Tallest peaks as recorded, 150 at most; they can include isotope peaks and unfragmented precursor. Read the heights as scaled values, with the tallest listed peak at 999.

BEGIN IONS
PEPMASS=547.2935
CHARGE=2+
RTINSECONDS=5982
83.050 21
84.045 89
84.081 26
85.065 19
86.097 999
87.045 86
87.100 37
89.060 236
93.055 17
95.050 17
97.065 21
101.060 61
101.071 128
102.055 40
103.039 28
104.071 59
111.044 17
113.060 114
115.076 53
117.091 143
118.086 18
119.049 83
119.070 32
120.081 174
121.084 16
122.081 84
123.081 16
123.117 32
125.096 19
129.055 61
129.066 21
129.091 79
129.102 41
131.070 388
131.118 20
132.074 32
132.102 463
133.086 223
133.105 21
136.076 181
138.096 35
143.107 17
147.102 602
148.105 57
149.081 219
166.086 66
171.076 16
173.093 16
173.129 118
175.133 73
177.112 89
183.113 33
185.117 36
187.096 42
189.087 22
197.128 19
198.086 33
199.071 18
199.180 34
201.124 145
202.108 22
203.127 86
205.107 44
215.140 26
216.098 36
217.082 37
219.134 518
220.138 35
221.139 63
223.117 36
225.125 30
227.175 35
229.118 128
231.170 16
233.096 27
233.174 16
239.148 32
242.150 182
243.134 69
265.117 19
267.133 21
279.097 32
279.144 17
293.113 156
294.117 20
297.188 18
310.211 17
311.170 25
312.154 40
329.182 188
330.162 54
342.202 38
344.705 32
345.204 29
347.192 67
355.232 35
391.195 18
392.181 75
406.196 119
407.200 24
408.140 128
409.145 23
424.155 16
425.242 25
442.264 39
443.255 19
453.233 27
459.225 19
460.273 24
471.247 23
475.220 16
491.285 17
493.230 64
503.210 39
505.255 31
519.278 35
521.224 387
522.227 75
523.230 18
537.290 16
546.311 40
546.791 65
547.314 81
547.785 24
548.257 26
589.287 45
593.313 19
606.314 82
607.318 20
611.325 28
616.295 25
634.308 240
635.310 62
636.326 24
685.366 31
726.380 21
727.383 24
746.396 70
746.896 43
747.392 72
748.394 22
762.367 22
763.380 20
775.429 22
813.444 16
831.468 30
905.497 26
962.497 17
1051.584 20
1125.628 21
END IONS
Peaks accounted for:
132.102 → y1 +L
219.134 → y2 +S
347.192 → y3 +Q
460.273 → y4 +I
229.118 → b2 +LD
392.181 → b3 +Y
521.224 → b4 +E
634.308 → b5 +I
747.392 → b6 +I
329.182 → y3-H2O
442.264 → y4-H2O
443.255 → y4-NH3
503.210 → b4-H2O
616.295 → b5-H2O
201.124 → a2
493.230 → a4
606.314 → a5
355.232 → IIQ internal
406.196 → YEI internal
408.140 → DYE internal
519.278 → YEII internal
84.045 → E-H2O immonium
86.097 → L/I immonium
101.071 → Q immonium
102.055 → E immonium
136.076 → Y immonium
87.100 → L/I immonium isotope
133.105 → y1 isotope
220.138 → y2 isotope
407.200 → YEI internal isotope
409.145 → DYE internal isotope
522.227 → b4 isotope
523.230 → b4 2nd isotope
607.318 → a5 isotope
635.310 → b5 isotope
748.394 → b6 isotope
Best hit: LDYEIIQSL
Confidence in the match: 99%
Calculated mass: 1092.5703 Da | Precursor error: +2.0 ppm | Explained intensity: 44% | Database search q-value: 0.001 | Protein match: RNA cytidine acetyltransferase (NAT10, Q9H0A0) | Precursor neutral mass: 1092.572 Da

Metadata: Origin (species): Homo sapiens. Sample details: strain: HMy2.C1R transfected with HLA-B*40:02; material: B lymphoblastoid cells; extract: HLA class I-bound peptides (W6/32 immunoaffinity, acid elution). Digestion protocol: none (no protease). MS instrument: Q Exactive | fragmentation: HCD.